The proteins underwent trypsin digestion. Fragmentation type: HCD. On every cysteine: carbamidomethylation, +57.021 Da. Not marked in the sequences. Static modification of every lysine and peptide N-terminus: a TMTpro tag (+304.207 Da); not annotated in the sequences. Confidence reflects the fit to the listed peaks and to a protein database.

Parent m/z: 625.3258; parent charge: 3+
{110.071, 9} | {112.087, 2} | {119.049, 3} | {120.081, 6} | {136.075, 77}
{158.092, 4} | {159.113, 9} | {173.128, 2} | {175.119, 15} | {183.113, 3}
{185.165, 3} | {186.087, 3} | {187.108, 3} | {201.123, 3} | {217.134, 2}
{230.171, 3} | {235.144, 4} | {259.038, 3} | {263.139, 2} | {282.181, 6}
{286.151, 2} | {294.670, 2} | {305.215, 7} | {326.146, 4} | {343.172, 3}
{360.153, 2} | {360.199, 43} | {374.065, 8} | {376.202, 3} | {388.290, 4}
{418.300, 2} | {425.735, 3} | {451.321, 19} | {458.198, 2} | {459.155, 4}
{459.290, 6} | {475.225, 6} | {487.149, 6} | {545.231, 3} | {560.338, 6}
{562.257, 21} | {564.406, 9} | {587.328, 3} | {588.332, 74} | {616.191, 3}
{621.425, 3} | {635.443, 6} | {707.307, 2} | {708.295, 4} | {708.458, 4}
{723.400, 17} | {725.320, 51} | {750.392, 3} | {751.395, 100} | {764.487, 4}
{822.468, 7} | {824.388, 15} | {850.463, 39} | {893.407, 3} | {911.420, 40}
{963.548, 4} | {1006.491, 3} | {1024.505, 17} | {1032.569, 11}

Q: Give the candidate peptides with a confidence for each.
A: PGEYVLSVYSDGQR
How sure: 0.99
Not ruled out: none close

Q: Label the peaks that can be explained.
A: 112.087 [imm(R-NH3)], 136.075 [imm(Y)], 158.092 [y1-NH3], 159.113 [internal-SV-CO], 173.128 [internal-LS-CO], 175.119 [y1], 183.113 [internal-LS-H2O], 186.087 [internal-GQ], 187.108 [internal-SV], 201.123 [internal-LS], 235.144 [internal-YV-CO], 263.139 [internal-YV], 286.151 [y2-NH3], 305.215 [tag ion], 343.172 [y3-NH3], 360.199 [y3], 458.198 [y4-NH3], 459.290 [b2], 475.225 [y4], 545.231 [y5-NH3], 560.338 [a3], 562.257 [y5], 588.332 [b3], 707.307 [y6-H2O], 708.295 [y6-NH3], 723.400 [a4], 725.320 [y6], 751.395 [b4], 822.468 [a5], 824.388 [y7], 850.463 [b5], 893.407 [y8-H2O], 911.420 [y8], 963.548 [b6], 1006.491 [y9-H2O], 1024.505 [y9], 1032.569 [b7-H2O]

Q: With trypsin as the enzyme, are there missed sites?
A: No missed cleavages.